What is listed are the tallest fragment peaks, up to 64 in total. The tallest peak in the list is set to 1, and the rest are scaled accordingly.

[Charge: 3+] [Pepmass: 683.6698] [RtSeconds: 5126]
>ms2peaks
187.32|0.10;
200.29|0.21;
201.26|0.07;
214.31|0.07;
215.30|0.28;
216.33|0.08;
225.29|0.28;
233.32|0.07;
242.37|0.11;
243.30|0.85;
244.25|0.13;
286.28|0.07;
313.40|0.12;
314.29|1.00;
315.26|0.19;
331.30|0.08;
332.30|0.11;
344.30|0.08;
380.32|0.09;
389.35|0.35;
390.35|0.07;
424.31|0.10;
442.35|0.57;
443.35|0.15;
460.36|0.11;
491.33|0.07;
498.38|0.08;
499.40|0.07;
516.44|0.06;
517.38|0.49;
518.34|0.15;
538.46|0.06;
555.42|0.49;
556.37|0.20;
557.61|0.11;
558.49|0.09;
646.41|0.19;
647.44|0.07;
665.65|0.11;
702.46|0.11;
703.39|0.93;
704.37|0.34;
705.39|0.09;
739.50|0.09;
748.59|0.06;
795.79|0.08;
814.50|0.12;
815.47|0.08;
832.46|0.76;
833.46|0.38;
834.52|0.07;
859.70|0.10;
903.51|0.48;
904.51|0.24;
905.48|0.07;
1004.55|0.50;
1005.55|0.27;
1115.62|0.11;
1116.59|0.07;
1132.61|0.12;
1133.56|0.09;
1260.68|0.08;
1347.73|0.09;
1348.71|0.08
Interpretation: [Formyl]-TLAQLFSGAQTAEGEGAGGGAK
Conf.: 0.85
Mods: formylation on the N-terminus
Monoisotopic mass: 2047.9811 Da
Mass error: +3.2 ppm
Explained intensity: 81%
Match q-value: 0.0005
Source protein: Myosin-2 (MYH2, Q9UKX2)
Protein positions: 619-640
Species: Homo sapiens
Neutral mass: 2047.988 Da
Ions assigned: 332.30: y4, 389.35: y5, 460.36: y6, 517.38: y7, 646.41: y8, 703.39: y9, 832.46: y10, 903.51: y11, 1004.55: y12, 1132.61: y13, 1260.68: y15, 1347.73: y16, 243.30: b2, 314.29: b3, 442.35: b4, 555.42: b5, 200.29: y2-18, 814.50: y10-18, 1115.62: y13-17, 225.29: b2-18, 424.31: b4-18, 538.46: b5-17, 215.30: a2, 286.28: a3, 702.46: b6 or b14^2+, 859.70: b18^2+ or y19-18^2+, 390.35: y5 M+1, 518.34: y7 M+1, 556.37: b5 M+1, 647.44: y8 M+1, 704.37: y9 M+1, 833.46: y10 M+1, 904.51: y11 M+1, 1005.55: y12 M+1, 1116.59: y13-17 M+1, 1133.56: y13 M+1, 1348.71: y16 M+1

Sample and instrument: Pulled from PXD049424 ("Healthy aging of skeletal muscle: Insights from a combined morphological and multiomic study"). The origin of the sample is Homo sapiens. Recorded for this sample: material: skeletal muscle biopsy; clinical group: healthy (no neuromuscular disorder); extract: whole tissue protein lysate, tryptic digest. Proteins were digested with trypsin. MS2 spectra: HCD, acquired on Orbitrap Fusion Lumos. Expect fragment mass errors of up to 0.5 m/z.